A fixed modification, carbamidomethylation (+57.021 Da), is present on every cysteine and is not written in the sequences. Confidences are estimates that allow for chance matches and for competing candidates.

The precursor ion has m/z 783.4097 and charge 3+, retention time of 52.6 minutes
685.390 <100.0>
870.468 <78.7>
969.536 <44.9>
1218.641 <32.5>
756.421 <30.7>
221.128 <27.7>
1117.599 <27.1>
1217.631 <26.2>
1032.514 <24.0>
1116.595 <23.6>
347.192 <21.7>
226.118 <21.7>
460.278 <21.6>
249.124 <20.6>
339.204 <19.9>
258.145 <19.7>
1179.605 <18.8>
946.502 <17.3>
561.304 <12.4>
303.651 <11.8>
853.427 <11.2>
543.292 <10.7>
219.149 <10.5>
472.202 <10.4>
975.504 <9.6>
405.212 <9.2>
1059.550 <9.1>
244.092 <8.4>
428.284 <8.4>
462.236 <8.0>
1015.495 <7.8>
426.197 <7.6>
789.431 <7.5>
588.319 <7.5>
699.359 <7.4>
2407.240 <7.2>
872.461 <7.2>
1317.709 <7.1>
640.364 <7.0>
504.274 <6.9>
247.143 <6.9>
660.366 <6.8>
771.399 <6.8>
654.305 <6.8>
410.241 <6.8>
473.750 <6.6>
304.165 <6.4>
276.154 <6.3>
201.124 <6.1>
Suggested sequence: GVFTGVVEDQVTFVNAPQLAEK
Confidence: very strong
Calculated monoisotopic mass: 2347.2060 Da
Precursor error: +0.6 ppm
Matched intensity: 81%
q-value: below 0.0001
Source protein: D-3-phosphoglycerate dehydrogenase (RAM_08605, A0A9R0U723)
Precursor neutral mass: 2347.207 Da
Stretches of unproven order: G1-F3, E8-Q10, P17-Q18, E21-K22
Matched peaks:
685.39	y(6)
870.47	y(8)
969.54	y(9)
1218.64	y(11) M+1
756.42	y(7)
221.13	internal FT-CO
1117.60	y(10) M+1
1217.63	y(11)
1032.51	b(10)
1116.60	y(10)
347.19	y(3)
226.12	internal PQ
460.28	y(4)
249.12	internal FT
339.20	internal PQL
258.15	y(2)-H2O
561.30	b(6)
853.43	y(8)-NH3
543.29	b(6)-H2O
219.15	internal VF-CO
472.20	internal VEDQ
405.21	b(4)
244.09	internal DQ
462.24	b(5)
247.14	internal VF
660.37	b(7)
771.40	b(8)-H2O
410.24	internal APQL
304.17	b(3)
276.15	y(2)
201.12	internal VT

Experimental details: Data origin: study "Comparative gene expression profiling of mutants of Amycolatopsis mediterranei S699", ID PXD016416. Organism(s): Amycolatopsis mediterranei S699. Experimental condition: material: cells. Proteolysis was carried out with trypsin. These spectra were measured on Q Exactive.